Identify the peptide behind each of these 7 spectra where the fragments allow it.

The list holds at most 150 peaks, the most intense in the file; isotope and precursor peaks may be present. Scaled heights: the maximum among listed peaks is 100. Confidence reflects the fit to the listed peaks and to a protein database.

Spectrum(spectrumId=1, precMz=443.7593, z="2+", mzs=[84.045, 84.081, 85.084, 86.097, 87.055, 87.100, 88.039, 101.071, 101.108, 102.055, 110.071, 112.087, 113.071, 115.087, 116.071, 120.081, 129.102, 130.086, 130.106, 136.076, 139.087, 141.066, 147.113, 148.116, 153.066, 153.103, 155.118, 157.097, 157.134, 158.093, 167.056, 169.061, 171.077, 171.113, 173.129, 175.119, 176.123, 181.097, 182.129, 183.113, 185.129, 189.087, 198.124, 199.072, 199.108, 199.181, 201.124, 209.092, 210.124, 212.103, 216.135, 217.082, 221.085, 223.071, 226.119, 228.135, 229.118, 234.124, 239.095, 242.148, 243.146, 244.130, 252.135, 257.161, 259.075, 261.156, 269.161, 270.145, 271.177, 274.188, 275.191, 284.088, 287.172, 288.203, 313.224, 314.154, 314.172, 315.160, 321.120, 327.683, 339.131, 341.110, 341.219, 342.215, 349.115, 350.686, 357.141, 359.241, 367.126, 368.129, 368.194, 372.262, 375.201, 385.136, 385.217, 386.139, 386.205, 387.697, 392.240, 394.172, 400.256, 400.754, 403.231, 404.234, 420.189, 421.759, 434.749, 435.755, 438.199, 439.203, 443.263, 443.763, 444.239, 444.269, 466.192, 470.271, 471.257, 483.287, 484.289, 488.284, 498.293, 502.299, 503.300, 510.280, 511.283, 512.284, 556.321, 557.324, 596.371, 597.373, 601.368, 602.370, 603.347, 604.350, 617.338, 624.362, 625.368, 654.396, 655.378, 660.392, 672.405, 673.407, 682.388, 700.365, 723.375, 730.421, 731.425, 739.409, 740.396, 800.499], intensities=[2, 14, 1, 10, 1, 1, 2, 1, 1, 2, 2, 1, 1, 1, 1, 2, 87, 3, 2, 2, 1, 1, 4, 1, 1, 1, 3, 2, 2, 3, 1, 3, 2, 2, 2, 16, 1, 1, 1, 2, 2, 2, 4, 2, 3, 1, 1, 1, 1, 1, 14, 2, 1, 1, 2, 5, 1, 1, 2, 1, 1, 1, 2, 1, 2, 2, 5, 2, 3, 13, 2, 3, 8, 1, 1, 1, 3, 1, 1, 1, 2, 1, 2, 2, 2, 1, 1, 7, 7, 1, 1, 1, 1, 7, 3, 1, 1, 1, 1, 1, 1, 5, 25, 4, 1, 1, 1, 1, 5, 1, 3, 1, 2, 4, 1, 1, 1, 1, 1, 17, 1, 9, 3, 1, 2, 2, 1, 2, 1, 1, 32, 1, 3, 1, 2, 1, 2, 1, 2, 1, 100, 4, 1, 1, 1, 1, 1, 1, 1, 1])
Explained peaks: nothing assigned
Matches: not identified

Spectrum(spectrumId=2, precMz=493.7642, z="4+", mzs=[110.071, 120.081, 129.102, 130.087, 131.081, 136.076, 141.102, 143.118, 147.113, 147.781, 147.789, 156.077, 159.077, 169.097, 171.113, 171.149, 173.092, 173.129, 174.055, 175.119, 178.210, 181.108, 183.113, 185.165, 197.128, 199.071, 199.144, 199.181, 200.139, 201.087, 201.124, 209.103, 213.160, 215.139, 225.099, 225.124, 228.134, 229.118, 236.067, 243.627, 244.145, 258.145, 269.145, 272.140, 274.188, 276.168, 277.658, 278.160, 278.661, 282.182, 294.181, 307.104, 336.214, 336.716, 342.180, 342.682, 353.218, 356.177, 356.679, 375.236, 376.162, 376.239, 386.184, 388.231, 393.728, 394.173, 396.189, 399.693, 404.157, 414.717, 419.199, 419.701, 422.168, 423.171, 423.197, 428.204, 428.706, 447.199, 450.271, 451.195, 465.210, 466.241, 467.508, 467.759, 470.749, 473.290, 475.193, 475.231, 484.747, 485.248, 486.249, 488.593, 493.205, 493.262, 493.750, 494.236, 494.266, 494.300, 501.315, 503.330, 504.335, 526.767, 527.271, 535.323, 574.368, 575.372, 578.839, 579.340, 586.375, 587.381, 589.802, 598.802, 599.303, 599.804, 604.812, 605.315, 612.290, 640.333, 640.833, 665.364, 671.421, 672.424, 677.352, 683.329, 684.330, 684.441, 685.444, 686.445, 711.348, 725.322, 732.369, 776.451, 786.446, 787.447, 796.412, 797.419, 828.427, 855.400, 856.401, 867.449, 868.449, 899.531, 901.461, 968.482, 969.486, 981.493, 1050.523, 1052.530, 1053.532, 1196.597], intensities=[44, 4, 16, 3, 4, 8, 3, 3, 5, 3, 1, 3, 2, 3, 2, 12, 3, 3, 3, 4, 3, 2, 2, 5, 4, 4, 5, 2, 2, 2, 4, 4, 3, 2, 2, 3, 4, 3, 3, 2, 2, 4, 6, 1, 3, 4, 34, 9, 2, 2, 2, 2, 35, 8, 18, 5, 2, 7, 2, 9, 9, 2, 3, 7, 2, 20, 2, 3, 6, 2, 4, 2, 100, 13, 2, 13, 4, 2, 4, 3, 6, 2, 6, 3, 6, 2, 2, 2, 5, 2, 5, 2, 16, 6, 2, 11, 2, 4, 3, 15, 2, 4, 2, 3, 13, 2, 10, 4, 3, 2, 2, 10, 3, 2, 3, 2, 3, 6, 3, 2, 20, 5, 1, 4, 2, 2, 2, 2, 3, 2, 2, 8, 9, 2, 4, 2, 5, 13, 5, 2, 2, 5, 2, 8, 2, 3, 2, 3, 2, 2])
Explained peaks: 175.119 -> y1 +R | 276.168 -> y2 +T | 375.236 -> y3 +V | 503.330 -> y4 +K | 574.368 -> y5 +A | 671.421 -> y6 +P | 336.214 -> y6++ | 786.446 -> y7 +D | 393.728 -> y7++ | 899.531 -> y8 +I | 450.271 -> y8++ | 535.323 -> y10++ +GI | 578.839 -> y11++ +S | 336.716 -> y6++ isotope | 376.239 -> y3 isotope | 504.335 -> y4 isotope | 575.372 -> y5 isotope | 579.340 -> y11++ isotope | 672.424 -> y6 isotope | 787.447 -> y7 isotope
Matches:
  (ac)-WVNMIESGIIDPAKVTR as its M+1 isotope - 0.80
  (ac)-WVN(deam)MIESGIIDPAKVTR - 0.10
A deamidated peptide is hard to tell from a heavier isotope of the unmodified one.

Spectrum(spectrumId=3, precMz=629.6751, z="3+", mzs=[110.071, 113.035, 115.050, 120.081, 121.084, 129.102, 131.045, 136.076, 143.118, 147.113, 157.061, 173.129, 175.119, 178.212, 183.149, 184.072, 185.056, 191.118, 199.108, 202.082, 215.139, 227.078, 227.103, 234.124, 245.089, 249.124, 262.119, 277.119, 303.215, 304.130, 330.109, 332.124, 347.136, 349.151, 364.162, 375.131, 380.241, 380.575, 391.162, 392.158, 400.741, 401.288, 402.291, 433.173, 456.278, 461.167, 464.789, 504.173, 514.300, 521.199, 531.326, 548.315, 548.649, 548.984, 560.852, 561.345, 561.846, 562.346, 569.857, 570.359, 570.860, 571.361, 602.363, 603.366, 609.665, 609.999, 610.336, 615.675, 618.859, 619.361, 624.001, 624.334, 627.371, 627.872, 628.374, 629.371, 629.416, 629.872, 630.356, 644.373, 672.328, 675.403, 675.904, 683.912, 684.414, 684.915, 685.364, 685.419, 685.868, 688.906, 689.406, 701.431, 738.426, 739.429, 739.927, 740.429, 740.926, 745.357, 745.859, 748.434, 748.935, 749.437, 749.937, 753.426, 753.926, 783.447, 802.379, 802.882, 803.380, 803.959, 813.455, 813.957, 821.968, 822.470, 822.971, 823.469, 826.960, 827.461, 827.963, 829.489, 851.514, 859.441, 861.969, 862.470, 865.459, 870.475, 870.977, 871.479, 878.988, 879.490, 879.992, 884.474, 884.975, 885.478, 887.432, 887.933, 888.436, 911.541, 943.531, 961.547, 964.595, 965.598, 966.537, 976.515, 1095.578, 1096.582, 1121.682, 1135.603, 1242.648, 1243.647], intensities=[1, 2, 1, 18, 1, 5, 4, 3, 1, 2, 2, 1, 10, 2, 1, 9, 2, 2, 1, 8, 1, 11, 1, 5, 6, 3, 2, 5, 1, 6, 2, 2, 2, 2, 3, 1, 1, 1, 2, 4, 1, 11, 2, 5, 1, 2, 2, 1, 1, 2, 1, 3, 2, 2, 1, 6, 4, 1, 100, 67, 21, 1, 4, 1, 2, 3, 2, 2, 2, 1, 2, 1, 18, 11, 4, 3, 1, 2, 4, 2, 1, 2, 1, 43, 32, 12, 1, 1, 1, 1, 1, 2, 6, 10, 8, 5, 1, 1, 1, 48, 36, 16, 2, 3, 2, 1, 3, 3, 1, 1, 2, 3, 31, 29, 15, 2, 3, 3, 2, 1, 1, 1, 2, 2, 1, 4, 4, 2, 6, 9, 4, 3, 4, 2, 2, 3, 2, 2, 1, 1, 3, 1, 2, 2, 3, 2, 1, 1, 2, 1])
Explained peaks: 175.119 -> y1 +R | 401.288 -> y3 +IL | 644.373 -> y5 +QD | 400.741 -> y6++ +R | 464.789 -> y7++ +K | 569.857 -> y9++ +PI | 627.371 -> y10++ +D | 683.912 -> y11++ +L | 748.434 -> y12++ +E | 821.968 -> y13++ +F | 548.315 -> y13+++ | 878.988 -> y14++ +N | 391.162 -> b3 +(ac)-SNF | 1242.648 -> b10 | 783.447 -> y6-NH3 | 911.541 -> y7-NH3 | 456.278 -> y7-NH3++ | 1121.682 -> y9-NH3 | 560.852 -> y9-H2O++ | 561.345 -> y9-NH3++ | 618.859 -> y10-NH3++ | 675.403 -> y11-NH3++ | 739.429 -> y12-H2O++ | 813.455 -> y13-NH3++ | 870.475 -> y14-NH3++ | 234.124 -> internal NF-CO | 249.124 -> internal FE-CO | 262.119 -> internal NF | 277.119 -> internal FE | 738.426 -> internal PIKRQD | 120.081 -> Imm-F | 121.084 -> Imm-F isotope | 402.291 -> y3 isotope | 548.649 -> y13+++ isotope | 548.984 -> y13+++ 2nd isotope | 561.846 -> y9-NH3++ isotope | 562.346 -> y9-NH3++ 2nd isotope | 570.359 -> y9++ isotope | 570.860 -> y9++ 2nd isotope | 571.361 -> y9++ 3rd isotope | 619.361 -> y10-NH3++ isotope | 627.872 -> y10++ isotope | 628.374 -> y10++ 2nd isotope | 675.904 -> y11-NH3++ isotope | 684.414 -> y11++ isotope | 684.915 -> y11++ 2nd isotope | 685.419 -> y11++ 3rd isotope | 739.927 -> y12-H2O++ isotope | 740.429 -> y12-H2O++ 2nd isotope | 740.926 -> y12-H2O++ 3rd isotope | 748.935 -> y12++ isotope | 749.437 -> y12++ 2nd isotope | 749.937 -> y12++ 3rd isotope | 813.957 -> y13-NH3++ isotope | 822.470 -> y13++ isotope | 822.971 -> y13++ 2nd isotope | 823.469 -> y13++ 3rd isotope | 870.977 -> y14-NH3++ isotope | 871.479 -> y14-NH3++ 2nd isotope | 879.490 -> y14++ isotope | 879.992 -> y14++ 2nd isotope | 1243.647 -> b10 isotope
Matches:
  (ac)-SNFELDPIKRQDILR as its M+1 isotope - 0.70
  (ac)-SN(deam)FELDPIKRQDILR - 0.25
A deamidated peptide is hard to tell from a heavier isotope of the unmodified one.

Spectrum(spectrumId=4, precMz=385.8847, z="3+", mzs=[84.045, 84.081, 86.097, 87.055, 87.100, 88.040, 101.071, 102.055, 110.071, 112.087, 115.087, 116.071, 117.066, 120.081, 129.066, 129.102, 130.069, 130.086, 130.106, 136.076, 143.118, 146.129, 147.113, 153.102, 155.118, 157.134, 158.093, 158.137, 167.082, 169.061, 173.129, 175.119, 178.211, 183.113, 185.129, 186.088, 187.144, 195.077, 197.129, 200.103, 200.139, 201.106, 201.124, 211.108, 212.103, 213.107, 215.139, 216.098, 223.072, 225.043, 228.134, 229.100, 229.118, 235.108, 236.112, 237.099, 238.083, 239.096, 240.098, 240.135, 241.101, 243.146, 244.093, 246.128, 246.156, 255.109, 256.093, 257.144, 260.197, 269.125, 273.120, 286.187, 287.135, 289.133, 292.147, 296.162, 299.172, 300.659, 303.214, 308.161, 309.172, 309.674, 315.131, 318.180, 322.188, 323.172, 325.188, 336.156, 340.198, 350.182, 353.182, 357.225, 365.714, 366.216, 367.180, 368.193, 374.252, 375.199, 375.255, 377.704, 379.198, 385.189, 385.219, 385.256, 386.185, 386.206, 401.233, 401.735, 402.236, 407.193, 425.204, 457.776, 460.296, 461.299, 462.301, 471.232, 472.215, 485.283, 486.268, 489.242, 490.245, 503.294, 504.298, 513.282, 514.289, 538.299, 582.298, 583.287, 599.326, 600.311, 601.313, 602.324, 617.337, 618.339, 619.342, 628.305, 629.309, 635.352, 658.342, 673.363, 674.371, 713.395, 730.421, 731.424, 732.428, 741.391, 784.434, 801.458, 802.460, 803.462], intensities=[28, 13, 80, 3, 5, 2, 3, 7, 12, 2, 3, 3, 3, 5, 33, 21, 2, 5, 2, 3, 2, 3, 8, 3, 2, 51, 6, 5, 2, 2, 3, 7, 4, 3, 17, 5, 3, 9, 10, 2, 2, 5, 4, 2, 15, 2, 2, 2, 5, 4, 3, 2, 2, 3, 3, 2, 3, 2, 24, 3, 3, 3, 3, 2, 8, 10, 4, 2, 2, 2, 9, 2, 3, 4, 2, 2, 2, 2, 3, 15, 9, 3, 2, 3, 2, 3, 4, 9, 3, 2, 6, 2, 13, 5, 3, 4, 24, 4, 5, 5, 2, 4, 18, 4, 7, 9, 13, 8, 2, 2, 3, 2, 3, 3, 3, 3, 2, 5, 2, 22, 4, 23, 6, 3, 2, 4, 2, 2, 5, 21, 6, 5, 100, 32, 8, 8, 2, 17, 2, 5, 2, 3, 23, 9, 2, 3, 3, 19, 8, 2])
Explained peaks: 147.113 -> y1 +K | 303.214 -> y2 +R | 374.252 -> y3 +A | 503.294 -> y4 +E | 617.337 -> y5 +N | 309.172 -> y5++ | 730.421 -> y6 +I | 365.714 -> y6++ | 801.458 -> y7 +A | 401.233 -> y7++ | 457.776 -> y8++ +I | 240.098 -> b2 +(pyro)-EQ | 353.182 -> b3 +I | 129.102 -> y1-H2O | 130.086 -> y1-NH3 | 286.187 -> y2-NH3 | 357.225 -> y3-NH3 | 485.283 -> y4-H2O | 486.268 -> y4-NH3 | 243.146 -> y4-H2O++ | 599.326 -> y5-H2O | 600.311 -> y5-NH3 | 300.659 -> y5-NH3++ | 713.395 -> y6-NH3 | 784.434 -> y7-NH3 | 223.072 -> b2-NH3 | 336.156 -> b3-NH3 | 407.193 -> b4-NH3 | 84.045 -> a1 | 212.103 -> a2 | 325.188 -> a3 | 385.219 -> p+++ | 157.134 -> internal IA-CO | 185.129 -> internal IA | 200.139 -> internal IN-CO | 216.098 -> internal NE-CO | 228.134 -> internal IN | 244.093 -> internal NE | 299.172 -> internal AIN | 315.131 -> internal NEA | 471.232 -> internal NEAR | 84.081 -> Imm-K-NH3 | 86.097 -> Imm-L/I | 87.055 -> Imm-N | 101.071 -> Imm-Q | 102.055 -> Imm-E | 112.087 -> Imm-R-NH3 | 87.100 -> Imm-L/I isotope | 130.106 -> y1-H2O isotope | 158.137 -> internal IA-CO isotope | 213.107 -> a2 isotope | 241.101 -> b2 isotope | 309.674 -> y5++ isotope | 366.216 -> y6++ isotope | 375.255 -> y3 isotope | 401.735 -> y7++ isotope | 402.236 -> y7++ 2nd isotope | 504.298 -> y4 isotope | 601.313 -> y5-NH3 isotope | 602.324 -> y5-NH3 2nd isotope | 618.339 -> y5 isotope | 619.342 -> y5 2nd isotope | 731.424 -> y6 isotope | 732.428 -> y6 2nd isotope | 802.460 -> y7 isotope | 803.462 -> y7 2nd isotope
Matches:
  (pyro)-EQIAINEARK as its M+2 isotope - 0.99
Mods: cyclisation to pyroglutamate on the N-terminus
Chemical formula: C49H84N16O16
Matched intensity: 66%
Bonds covered: 8 of 9

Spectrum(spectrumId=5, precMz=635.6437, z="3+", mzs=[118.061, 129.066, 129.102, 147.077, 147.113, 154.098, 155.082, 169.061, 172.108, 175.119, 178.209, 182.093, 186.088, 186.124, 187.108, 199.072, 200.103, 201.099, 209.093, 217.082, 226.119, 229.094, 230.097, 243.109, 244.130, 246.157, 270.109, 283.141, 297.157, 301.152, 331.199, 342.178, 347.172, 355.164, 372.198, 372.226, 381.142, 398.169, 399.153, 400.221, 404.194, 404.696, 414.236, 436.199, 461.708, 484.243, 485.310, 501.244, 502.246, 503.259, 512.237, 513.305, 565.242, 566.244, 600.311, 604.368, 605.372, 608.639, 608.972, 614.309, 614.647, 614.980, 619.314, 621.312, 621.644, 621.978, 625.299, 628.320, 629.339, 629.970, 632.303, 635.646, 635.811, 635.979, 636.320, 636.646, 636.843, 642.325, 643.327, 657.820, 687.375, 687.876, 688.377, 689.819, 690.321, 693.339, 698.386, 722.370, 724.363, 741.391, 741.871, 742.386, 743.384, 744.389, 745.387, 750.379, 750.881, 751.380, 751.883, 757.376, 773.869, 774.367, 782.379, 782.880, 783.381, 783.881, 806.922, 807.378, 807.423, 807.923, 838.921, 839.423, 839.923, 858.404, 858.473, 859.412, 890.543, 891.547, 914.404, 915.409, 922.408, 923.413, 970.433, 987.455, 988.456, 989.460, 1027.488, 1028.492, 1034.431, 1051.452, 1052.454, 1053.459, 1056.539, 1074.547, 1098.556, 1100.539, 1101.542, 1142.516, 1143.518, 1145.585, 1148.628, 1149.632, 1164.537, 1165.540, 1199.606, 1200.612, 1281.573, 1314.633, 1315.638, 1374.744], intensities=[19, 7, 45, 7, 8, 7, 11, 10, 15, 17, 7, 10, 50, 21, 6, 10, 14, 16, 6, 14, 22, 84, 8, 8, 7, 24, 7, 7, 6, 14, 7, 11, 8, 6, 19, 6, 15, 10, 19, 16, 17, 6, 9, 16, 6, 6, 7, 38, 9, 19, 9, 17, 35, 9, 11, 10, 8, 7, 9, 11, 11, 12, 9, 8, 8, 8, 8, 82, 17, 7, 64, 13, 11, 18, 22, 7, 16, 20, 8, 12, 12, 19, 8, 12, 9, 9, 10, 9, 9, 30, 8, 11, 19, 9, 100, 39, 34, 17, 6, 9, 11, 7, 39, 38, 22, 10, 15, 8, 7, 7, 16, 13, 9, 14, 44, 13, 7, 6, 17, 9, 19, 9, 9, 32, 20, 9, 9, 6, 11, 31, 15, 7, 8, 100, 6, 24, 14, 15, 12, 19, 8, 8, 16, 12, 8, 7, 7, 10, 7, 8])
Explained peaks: 175.119 -> y1 +R | 436.199 -> y3 +NM(ox) | 565.242 -> y4 +E | 693.339 -> y5 +K | 347.172 -> y5++ | 807.378 -> y6 +N | 404.194 -> y6++ | 922.408 -> y7 +D | 461.708 -> y7++ | 1051.452 -> y8 +E | 1164.537 -> y9 +I | 632.303 -> y10++ +V | 689.819 -> y11++ +D | 782.379 -> y13++ +GK | 838.921 -> y14++ +I | 372.198 -> y3-CH4SO | 501.244 -> y4-CH4SO | 629.339 -> y5-CH4SO | 743.384 -> y6-CH4SO | 858.404 -> y7-CH4SO | 987.455 -> y8-CH4SO | 1034.431 -> y8-NH3 | 1100.539 -> y9-CH4SO | 1199.606 -> y10-CH4SO | 600.311 -> y10-CH4SO++ | 1314.633 -> y11-CH4SO | 657.820 -> y11-CH4SO++ | 750.379 -> y13-CH4SO++ | 773.869 -> y13-NH3++ | 806.922 -> y14-CH4SO++ | 614.309 -> p-CH4SO+++ | 629.970 -> p-NH3+++ | 635.646 -> p+++ | 301.152 -> internal GKD | 400.221 -> internal GKDV | 414.236 -> internal IGKD | 404.696 -> y6++ isotope | 502.246 -> y4-CH4SO isotope | 566.244 -> y4 isotope | 614.647 -> p-CH4SO+++ isotope | 614.980 -> p-CH4SO+++ 2nd isotope | 635.979 -> p+++ isotope | 636.320 -> p+++ 2nd isotope | 636.646 -> p+++ 3rd isotope | 690.321 -> y11++ isotope | 744.389 -> y6-CH4SO isotope | 750.881 -> y13-CH4SO++ isotope | 751.380 -> y13-CH4SO++ 2nd isotope | 751.883 -> y13-CH4SO++ 3rd isotope | 774.367 -> y13-NH3++ isotope | 782.880 -> y13++ isotope | 783.381 -> y13++ 2nd isotope | 783.881 -> y13++ 3rd isotope | 807.423 -> y14-CH4SO++ isotope | 807.923 -> y14-CH4SO++ 2nd isotope | 839.423 -> y14++ isotope | 839.923 -> y14++ 2nd isotope | 859.412 -> y7-CH4SO isotope | 923.413 -> y7 isotope | 988.456 -> y8-CH4SO isotope | 989.460 -> y8-CH4SO 2nd isotope | 1052.454 -> y8 isotope | 1053.459 -> y8 2nd isotope | 1101.542 -> y9-CH4SO isotope | 1165.540 -> y9 isotope | 1200.612 -> y10-CH4SO isotope | 1315.638 -> y11-CH4SO isotope
Matches:
  (ac)-GQ(deam)IGKDVIEDNKENM(ox)R - 0.85
Mods: acetylation on the N-terminus, deamidation on Q2 and oxidation on M15
Chemical formula: C77H129N23O31S
Error: +7.7 ppm
Matched intensity: 44%
Bonds covered: 12 of 15

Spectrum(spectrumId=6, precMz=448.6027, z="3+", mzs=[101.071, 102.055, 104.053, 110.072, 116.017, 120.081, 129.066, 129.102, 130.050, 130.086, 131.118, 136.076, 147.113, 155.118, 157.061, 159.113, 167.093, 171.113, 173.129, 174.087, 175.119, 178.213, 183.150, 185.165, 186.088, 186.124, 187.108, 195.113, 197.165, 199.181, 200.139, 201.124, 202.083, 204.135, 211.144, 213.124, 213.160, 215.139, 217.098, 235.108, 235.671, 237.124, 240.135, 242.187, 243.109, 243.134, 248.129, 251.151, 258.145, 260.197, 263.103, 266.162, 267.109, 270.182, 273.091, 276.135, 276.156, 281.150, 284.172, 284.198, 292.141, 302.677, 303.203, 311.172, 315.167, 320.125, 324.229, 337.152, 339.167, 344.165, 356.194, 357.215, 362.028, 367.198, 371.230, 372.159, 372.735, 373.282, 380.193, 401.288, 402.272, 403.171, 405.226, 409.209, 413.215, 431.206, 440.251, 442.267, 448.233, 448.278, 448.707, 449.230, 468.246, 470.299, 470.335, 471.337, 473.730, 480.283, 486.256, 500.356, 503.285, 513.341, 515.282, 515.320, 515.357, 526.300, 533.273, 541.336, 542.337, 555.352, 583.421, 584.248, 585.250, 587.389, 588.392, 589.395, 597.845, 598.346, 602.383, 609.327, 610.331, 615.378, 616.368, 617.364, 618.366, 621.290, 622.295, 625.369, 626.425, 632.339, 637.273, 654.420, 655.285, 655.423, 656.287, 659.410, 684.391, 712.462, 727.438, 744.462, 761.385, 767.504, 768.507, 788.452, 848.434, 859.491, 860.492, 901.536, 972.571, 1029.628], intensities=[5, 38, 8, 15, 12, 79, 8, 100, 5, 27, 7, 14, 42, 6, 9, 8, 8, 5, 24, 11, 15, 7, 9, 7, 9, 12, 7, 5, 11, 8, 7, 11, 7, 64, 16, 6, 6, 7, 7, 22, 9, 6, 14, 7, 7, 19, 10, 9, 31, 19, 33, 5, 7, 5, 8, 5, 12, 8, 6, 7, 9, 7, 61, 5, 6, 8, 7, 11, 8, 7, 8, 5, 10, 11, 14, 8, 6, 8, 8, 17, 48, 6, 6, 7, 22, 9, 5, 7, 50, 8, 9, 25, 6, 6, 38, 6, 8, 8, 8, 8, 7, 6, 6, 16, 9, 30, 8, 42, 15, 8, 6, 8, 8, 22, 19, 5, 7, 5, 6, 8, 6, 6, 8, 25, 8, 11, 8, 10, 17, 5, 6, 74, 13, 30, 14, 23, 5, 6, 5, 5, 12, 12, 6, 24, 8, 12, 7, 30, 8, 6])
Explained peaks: nothing assigned
Matches: none found

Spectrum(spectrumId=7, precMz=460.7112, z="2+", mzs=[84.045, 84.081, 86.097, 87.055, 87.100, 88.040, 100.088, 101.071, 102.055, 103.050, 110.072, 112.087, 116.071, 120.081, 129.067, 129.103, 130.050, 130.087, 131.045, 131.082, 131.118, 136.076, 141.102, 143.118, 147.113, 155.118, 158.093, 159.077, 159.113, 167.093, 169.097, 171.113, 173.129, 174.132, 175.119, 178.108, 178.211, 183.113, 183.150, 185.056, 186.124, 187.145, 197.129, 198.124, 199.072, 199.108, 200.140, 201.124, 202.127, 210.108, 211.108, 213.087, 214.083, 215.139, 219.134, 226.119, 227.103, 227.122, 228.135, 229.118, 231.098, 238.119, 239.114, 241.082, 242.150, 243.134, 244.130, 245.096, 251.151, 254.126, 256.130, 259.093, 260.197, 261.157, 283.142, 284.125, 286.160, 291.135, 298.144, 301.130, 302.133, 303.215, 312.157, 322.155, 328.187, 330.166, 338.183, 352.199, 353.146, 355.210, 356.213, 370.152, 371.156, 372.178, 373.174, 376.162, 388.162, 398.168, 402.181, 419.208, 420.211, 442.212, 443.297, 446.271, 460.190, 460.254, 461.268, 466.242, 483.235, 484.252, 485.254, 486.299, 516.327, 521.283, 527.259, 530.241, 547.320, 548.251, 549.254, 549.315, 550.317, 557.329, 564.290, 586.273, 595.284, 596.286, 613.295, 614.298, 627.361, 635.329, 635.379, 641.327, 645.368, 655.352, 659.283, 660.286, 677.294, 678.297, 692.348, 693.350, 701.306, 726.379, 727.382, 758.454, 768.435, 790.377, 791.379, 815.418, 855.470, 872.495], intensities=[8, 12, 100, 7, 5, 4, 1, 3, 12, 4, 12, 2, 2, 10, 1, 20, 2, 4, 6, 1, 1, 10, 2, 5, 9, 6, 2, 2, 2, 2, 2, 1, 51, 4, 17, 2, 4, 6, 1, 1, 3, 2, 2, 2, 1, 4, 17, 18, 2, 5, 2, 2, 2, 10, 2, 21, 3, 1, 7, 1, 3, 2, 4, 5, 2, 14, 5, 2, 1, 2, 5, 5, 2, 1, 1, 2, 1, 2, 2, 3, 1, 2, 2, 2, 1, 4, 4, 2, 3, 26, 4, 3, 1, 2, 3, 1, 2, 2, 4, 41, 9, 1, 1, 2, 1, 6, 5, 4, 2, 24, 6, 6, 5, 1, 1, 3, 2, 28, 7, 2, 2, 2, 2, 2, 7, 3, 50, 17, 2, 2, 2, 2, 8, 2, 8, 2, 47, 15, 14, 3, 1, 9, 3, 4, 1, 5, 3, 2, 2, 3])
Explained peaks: 175.119 -> y1 +R | 322.155 -> y2 +M(ox) | 419.208 -> y3 +P | 548.251 -> y4 +E | 677.294 -> y5 +E | 790.377 -> y6 +L | 130.050 -> b1 +(ac)-S | 243.134 -> b2 +L | 372.178 -> b3 +E | 158.093 -> y1-NH3 | 355.210 -> y3-CH4SO | 402.181 -> y3-NH3 | 484.252 -> y4-CH4SO | 530.241 -> y4-H2O | 613.295 -> y5-CH4SO | 659.283 -> y5-H2O | 726.379 -> y6-CH4SO | 102.055 -> a1 | 215.139 -> a2 | 84.045 -> Imm-E-H2O | 86.097 -> Imm-L/I | 112.087 -> Imm-R-NH3 | 87.100 -> Imm-L/I isotope | 356.213 -> y3-CH4SO isotope | 420.211 -> y3 isotope | 485.254 -> y4-CH4SO isotope | 549.254 -> y4 isotope | 614.298 -> y5-CH4SO isotope | 660.286 -> y5-H2O isotope | 678.297 -> y5 isotope | 727.382 -> y6-CH4SO isotope | 791.379 -> y6 isotope
Matches:
  (ac)-SLEEPM(ox)R as its M+1 isotope - 0.90
Mods: acetylation on the N-terminus and oxidation on M6
Chemical formula: C37H62N10O15S
Matched intensity: 50%
Bonds covered: 6 of 6

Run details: Source species: Borreliella burgdorferi. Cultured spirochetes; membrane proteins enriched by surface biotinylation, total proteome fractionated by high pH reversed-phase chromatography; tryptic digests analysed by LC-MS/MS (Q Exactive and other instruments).